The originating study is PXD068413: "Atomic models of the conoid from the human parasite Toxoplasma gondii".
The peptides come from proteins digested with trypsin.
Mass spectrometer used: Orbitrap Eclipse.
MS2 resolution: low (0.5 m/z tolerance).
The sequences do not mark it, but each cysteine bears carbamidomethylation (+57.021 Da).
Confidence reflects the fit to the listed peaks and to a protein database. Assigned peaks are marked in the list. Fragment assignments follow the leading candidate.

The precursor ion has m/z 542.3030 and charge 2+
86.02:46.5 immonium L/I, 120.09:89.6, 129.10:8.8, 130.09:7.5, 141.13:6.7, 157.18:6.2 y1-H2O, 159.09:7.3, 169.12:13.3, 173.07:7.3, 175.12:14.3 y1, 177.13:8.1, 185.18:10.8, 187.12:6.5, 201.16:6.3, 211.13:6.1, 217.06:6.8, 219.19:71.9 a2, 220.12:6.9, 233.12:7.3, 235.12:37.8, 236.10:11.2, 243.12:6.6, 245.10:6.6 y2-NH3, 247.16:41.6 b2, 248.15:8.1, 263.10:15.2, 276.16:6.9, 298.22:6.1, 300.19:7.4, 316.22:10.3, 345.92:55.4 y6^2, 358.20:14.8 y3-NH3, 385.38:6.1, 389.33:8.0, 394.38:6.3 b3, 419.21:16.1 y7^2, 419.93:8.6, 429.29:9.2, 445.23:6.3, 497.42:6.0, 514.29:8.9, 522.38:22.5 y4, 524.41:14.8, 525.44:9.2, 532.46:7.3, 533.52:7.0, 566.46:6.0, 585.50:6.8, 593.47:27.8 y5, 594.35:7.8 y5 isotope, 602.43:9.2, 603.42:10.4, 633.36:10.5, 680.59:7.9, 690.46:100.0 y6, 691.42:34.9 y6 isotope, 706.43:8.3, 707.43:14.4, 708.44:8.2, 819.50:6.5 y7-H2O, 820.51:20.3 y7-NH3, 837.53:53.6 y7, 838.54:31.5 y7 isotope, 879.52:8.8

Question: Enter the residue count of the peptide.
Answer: 9 amino acid residues.

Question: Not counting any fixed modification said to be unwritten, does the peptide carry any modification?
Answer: No, there is none to report.

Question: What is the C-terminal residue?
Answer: R, that is, arginine.

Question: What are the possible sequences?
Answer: FVFPAFLSR
Confidence: near certain
Runners-up: none close